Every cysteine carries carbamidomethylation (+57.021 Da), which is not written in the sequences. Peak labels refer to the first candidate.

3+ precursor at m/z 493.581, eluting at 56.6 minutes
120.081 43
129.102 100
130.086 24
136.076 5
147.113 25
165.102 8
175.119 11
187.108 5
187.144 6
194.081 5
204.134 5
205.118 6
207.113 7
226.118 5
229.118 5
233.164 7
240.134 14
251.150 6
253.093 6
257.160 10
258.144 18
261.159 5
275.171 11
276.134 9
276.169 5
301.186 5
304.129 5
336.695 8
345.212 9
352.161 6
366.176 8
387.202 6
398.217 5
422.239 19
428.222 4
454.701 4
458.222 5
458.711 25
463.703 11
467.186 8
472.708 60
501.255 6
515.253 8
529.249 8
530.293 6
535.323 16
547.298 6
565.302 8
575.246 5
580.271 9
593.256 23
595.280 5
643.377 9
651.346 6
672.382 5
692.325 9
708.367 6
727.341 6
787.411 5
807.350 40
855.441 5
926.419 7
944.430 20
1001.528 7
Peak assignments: 147.113 [y1] | 275.171 [y2] | 422.239 [y3] | 535.323 [y4] | 672.382 [y5] | 336.695 [y5 2+] | 787.411 [y6] | 501.255 [y8 2+] | 565.302 [y9 2+] | 593.256 [b5] | 692.325 [b6] | 807.350 [b7] | 472.708 [b8 2+] | 529.249 [b9 2+] | 129.102 [y1-H2O] | 130.086 [y1-NH3] | 257.160 [y2-H2O] | 258.144 [y2-NH3] | 575.246 [b5-H2O] | 463.703 [b8-H2O 2+] | 233.164 [internal LF-CO] | 251.150 [internal HL] | 253.093 [internal DH] | 261.159 [internal LF] | 276.134 [internal FQ] | 276.169 [internal FK] | 352.161 [internal VDH] | 366.176 [internal DHL] | 398.217 [internal HLF] | 458.222 [internal KDVD] | 467.186 [internal DVDH] | 120.081 [Imm-F]
Candidates:
* N(deam)SFKDVDHLFQK (prob. 0.99)
Modifications: deamidation on N1
Calculated mass: 1477.7201 Da
Matched intensity: 69%
From protein: Guanylate-binding protein 3 (GBP3, Q9H0R5)
Location: 369-380
Organism: Homo sapiens
Observed mass: 1477.721 Da
Stretches of unproven order: N1-F3

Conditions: Sample species: Homo sapiens. Sample details: clinical group: histologically normal; time: fetal; material: gut; extract: basic reversed-phase peptide fractionation; method: basic reversed-phase fractionation, LTQ Orbitrap Elite; fraction: 24. Peptides were produced with trypsin as the protease. Precursors were fragmented using HCD.